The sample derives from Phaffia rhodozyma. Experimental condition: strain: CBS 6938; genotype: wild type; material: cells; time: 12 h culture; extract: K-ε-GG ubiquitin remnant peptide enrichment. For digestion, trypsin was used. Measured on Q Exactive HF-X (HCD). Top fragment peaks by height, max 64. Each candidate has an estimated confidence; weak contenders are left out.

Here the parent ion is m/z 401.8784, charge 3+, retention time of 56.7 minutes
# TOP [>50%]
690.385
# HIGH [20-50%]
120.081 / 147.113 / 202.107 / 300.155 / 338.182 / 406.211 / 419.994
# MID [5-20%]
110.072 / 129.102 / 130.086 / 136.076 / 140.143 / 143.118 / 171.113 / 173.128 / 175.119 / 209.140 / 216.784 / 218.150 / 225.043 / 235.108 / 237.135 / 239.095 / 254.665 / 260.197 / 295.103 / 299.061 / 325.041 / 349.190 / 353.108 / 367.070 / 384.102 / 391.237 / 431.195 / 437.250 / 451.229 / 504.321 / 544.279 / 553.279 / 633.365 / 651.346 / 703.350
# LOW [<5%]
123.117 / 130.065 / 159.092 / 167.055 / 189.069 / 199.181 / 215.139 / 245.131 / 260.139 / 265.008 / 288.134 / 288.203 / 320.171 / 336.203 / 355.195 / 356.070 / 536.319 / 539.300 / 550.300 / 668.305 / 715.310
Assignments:
- 110.072: immonium H
- 120.081: immonium F
- 129.102: y1-H2O
- 130.086: y1-NH3
- 147.113: y1
- 173.128: a2
- 218.150: y2
- 320.171: b3-H2O
- 336.203: int VHV
- 338.182: b3
- 349.190: y3
- 406.211: y4
- 437.250: b4
- 451.229: int HVVD
- 536.319: b5
- 553.279: y5
- 651.346: b6
- 668.305: y6
ID: TVHVVDFGMAK - 0.99
Chemical formula: C54H86N14O15S; Theoretical neutral mass: 1202.6118 Da; Intensity explained: 33%; Bonds covered: 8 of 10; From protein: Conserved oligomeric Golgi complex subunit 6 (A0A0F7SJ36); Species: Phaffia rhodozyma; Observed mass: 1202.613 Da; Peptide ends: one end was not made by the enzyme; Order not shown by the fragments: T1-H3